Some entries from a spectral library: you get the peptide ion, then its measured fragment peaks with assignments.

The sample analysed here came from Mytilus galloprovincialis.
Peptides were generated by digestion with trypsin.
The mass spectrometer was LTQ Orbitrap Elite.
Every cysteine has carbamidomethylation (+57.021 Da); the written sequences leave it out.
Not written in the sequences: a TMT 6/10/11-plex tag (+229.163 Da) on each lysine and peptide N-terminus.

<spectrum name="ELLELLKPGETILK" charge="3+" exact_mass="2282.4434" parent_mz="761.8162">
<mass_to_charge>110.070 136.075 155.080 173.148 176.159 188.158 229.165 230.168 248.179 251.246 253.252 257.253 257.266 259.272 313.242 330.871 331.215 359.210 376.273 385.169 386.259 436.952 441.737 444.298 472.294 489.356 585.376 602.442 607.357 665.414 672.938 674.854 686.422 698.013 700.086 703.485 714.417 799.500 813.750 827.500 829.469 843.309 867.285 889.543 911.730 922.699 940.585 942.586 957.604 967.434 986.602 988.598 1063.636 1108.794 1127.207 1140.704 1143.717 1186.736 1242.837 1298.316 1343.842 1468.443 1548.664 1906.749</mass_to_charge>
<relInt>7 7 5 6 4 7 4 100 5 35 78 68 59 86 6 4 14 29 20 4 6 4 3 8 21 14 20 3 4 3 4 3 7 4 4 5 58 5 4 24 4 5 4 7 4 5 16 5 6 4 60 4 4 4 6 7 5 5 5 5 6 7 5 6</relInt>
<ann>"" "" "" "" "" "" "" "cleaved tag" "" "" "" "" "" "" "" "" "a1" "b1" "y1" "int. PGET" "" "" "" "a2" "b2" "y2" "b3" "y3" "" "" "" "" "a4" "" "" "y4" "b4" "" "" "b5" "" "" "" "y6" "" "" "b6" "" "" "" "y7" "" "" "" "" "" "" "" "" "" "" "" "" ""</ann>
</spectrum>
Match confidence: 0.99

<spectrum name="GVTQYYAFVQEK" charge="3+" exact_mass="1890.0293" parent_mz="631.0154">
<mass_to_charge>101.070 110.071 120.080 136.075 175.119 176.159 186.153 188.160 191.118 212.103 217.133 219.149 230.169 248.180 253.241 253.254 255.248 255.261 259.261 259.273 261.268 287.191 343.194 358.264 359.212 376.275 386.258 469.296 472.296 487.306 491.302 504.335 505.317 506.369 539.339 540.380 548.322 587.371 597.356 615.365 619.363 633.375 636.391 684.419 685.379 732.444 743.421 747.424 750.433 778.428 820.473 830.457 848.473 861.467 913.495 941.489 984.531 991.637 1012.530 1043.561 1092.588 1104.612 1107.619 1694.458</mass_to_charge>
<relInt>5 22 55 100 6 4 4 5 4 3 7 4 59 6 37 73 40 44 42 42 50 3 3 8 13 52 13 4 22 19 8 5 22 36 8 4 31 16 4 80 29 27 4 4 15 14 10 20 18 60 7 5 13 4 8 23 3 7 17 3 4 5 7 3</relInt>
<ann>"immonium Q" "" "immonium F" "immonium Y" "" "" "" "" "" "" "" "" "cleaved tag" "" "" "" "" "" "" "" "" "b1" "" "a2" "" "y1" "b2" "b3-H2O" "" "b3" "" "" "y2" "" "" "" "" "a4" "b4-H2O" "b4" "" "y3" "" "" "" "y4" "" "" "a5" "b5" "" "" "" "" "a6" "b6" "a7" "" "b7" "" "" "" "" ""</ann>
</spectrum>
Match confidence: 0.99